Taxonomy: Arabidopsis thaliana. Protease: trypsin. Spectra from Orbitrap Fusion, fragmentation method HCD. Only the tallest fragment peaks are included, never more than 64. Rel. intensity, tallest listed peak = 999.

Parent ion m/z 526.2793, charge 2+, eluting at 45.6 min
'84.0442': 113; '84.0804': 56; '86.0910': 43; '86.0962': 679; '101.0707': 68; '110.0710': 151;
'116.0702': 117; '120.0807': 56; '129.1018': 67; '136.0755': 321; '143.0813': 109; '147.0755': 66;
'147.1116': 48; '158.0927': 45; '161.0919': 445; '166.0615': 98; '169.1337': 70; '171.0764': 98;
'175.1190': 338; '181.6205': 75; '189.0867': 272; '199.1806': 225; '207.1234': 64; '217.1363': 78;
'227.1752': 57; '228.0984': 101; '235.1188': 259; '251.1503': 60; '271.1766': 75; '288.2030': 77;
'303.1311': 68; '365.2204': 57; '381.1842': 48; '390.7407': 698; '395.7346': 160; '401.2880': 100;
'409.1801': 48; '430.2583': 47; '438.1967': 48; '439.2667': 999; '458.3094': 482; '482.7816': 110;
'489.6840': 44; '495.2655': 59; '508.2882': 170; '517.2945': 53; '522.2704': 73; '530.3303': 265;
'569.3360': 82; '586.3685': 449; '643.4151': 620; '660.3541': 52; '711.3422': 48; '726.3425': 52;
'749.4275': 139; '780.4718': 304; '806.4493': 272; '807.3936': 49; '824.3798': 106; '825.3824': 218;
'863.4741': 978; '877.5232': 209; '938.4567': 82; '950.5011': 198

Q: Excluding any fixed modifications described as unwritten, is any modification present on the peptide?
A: None to report.

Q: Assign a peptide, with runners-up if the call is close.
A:
1. TSGGYQGLLR [0.99]

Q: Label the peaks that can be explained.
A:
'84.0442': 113 [imm Q-NH3]; '84.0804': 56 [?]; '86.0910': 43 [?]; '86.0962': 679 [imm L/I]; '101.0707': 68 [imm Q]; '110.0710': 151 [?];
'116.0702': 117 [?]; '120.0807': 56 [?]; '129.1018': 67 [?]; '136.0755': 321 [imm Y]; '143.0813': 109 [?]; '147.0755': 66 [?];
'147.1116': 48 [?]; '158.0927': 45 [y1-NH3+]; '161.0919': 445 [a2+]; '166.0615': 98 [?]; '169.1337': 70 [?]; '171.0764': 98 [b2-H2O+];
'175.1190': 338 [y1+]; '181.6205': 75 [?]; '189.0867': 272 [b2+]; '199.1806': 225 [internal LL-CO]; '207.1234': 64 [?]; '217.1363': 78 [?];
'227.1752': 57 [internal LL]; '228.0984': 101 [b3-H2O+]; '235.1188': 259 [?]; '251.1503': 60 [?]; '271.1766': 75 [y2-NH3+]; '288.2030': 77 [y2+];
'303.1311': 68 [b4+]; '365.2204': 57 [?]; '381.1842': 48 [?]; '390.7407': 698 [?]; '395.7346': 160 [?]; '401.2880': 100 [y3+];
'409.1801': 48 [?]; '430.2583': 47 [?]; '438.1967': 48 [?]; '439.2667': 999 [?]; '458.3094': 482 [y4+]; '482.7816': 110 [?];
'489.6840': 44 [?]; '495.2655': 59 [?]; '508.2882': 170 [?]; '517.2945': 53 [?]; '522.2704': 73 [?]; '530.3303': 265 [?];
'569.3360': 82 [y5-NH3+]; '586.3685': 449 [y5+]; '643.4151': 620 [?]; '660.3541': 52 [?]; '711.3422': 48 [?]; '726.3425': 52 [?];
'749.4275': 139 [y6+]; '780.4718': 304 [?]; '806.4493': 272 [y7+]; '807.3936': 49 [?]; '824.3798': 106 [?]; '825.3824': 218 [?];
'863.4741': 978 [y8+]; '877.5232': 209 [?]; '938.4567': 82 [?]; '950.5011': 198 [y9+]

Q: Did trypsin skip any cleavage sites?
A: No missed sites.

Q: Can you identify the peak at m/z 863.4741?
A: Identity of m/z 863.4741: y8+ - the last 8 residues (GGYQGLLR), charge 1+.

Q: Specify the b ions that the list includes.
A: b2 and b4.

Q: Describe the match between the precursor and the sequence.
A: Compared with the calculated m/z (526.2802), the error amounts to -1.7 ppm.